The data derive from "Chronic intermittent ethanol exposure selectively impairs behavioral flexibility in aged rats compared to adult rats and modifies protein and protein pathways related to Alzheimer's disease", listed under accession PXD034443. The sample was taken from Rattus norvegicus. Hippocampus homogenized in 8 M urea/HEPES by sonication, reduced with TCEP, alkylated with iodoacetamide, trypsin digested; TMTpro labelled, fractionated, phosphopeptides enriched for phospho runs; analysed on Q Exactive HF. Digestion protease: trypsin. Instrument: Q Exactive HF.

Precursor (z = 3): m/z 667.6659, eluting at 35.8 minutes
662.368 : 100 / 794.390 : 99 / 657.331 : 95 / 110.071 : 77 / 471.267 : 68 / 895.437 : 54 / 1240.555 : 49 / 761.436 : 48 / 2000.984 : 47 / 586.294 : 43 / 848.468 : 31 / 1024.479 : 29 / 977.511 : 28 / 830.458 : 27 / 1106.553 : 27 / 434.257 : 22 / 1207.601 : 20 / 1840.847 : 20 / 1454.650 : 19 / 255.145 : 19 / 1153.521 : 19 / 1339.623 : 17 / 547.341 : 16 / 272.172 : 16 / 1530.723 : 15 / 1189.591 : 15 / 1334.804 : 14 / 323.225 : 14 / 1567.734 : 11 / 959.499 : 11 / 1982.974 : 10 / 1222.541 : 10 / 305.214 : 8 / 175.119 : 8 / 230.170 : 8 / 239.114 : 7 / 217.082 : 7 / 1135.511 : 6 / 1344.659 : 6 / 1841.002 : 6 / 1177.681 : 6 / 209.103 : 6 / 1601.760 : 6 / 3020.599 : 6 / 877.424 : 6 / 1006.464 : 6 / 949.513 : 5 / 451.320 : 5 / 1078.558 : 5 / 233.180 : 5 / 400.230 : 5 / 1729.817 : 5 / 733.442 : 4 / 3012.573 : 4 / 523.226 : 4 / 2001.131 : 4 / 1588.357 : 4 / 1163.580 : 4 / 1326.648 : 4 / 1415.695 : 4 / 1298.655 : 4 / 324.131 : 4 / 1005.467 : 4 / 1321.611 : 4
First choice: [TMTpro]-EIDVSEETHADAQPR (99%)
Modified residues: a TMTpro tag on the N-terminus; Chemical formula: C77[13C]7H134N22[15N]2O32; Calculated mass: 1999.9772 Da; Intensity explained: 90%; Bonds covered: 14 of 14; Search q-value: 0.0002; From protein: Zinc finger, DBF-type containing 2 (Zdbf2, D4A582); Species: Rattus norvegicus; Observed mass: 1999.976 Da; Order taken from the database: none
Fragment ions:
662.368 : 100 b_3 / 794.390 : 99 y_7 / 657.331 : 95 y_6 / 110.071 : 77 H immonium / 471.267 : 68 y_4 / 895.437 : 54 y_8 / 1240.555 : 49 y_11 / 761.436 : 48 b_4 / 2000.984 : 47 precursor / 586.294 : 43 y_5 / 848.468 : 31 b_5 / 1024.479 : 29 y_9 / 977.511 : 28 b_6 / 830.458 : 27 b_5-H2O / 1106.553 : 27 b_7 / 434.257 : 22 b_1 / 1207.601 : 20 b_8 / 1840.847 : 20 ? / 1454.650 : 19 y_13 / 255.145 : 19 y_2-NH3 / 1153.521 : 19 y_10 / 1339.623 : 17 y_12 / 547.341 : 16 b_2 / 272.172 : 16 y_2 / 1530.723 : 15 b_11 / 1189.591 : 15 b_8-H2O / 1334.804 : 14 ? / 323.225 : 14 ? / 1567.734 : 11 y_14 / 959.499 : 11 b_6-H2O / 1982.974 : 10 ? / 1222.541 : 10 y_11-H2O / 305.214 : 8 whole tag / 175.119 : 8 y_1 / 230.170 : 8 ? / 239.114 : 7 internal-TH / 217.082 : 7 internal-SE / 1135.511 : 6 y_10-H2O / 1344.659 : 6 b_9 / 1841.002 : 6 ? / 1177.681 : 6 ? / 209.103 : 6 internal-HA / 1601.760 : 6 b_12 / 3020.599 : 6 ? / 877.424 : 6 y_8-H2O / 1006.464 : 6 y_9-H2O / 949.513 : 5 a_6 / 451.320 : 5 ? / 1078.558 : 5 a_7 / 233.180 : 5 ? / 400.230 : 5 y_3 / 1729.817 : 5 b_13 / 733.442 : 4 a_4 / 3012.573 : 4 ? / 523.226 : 4 ? / 2001.131 : 4 ? / 1588.357 : 4 ? / 1163.580 : 4 ? / 1326.648 : 4 b_9-H2O / 1415.695 : 4 b_10 / 1298.655 : 4 ? / 324.131 : 4 internal-HAD / 1005.467 : 4 ? / 1321.611 : 4 y_12-H2O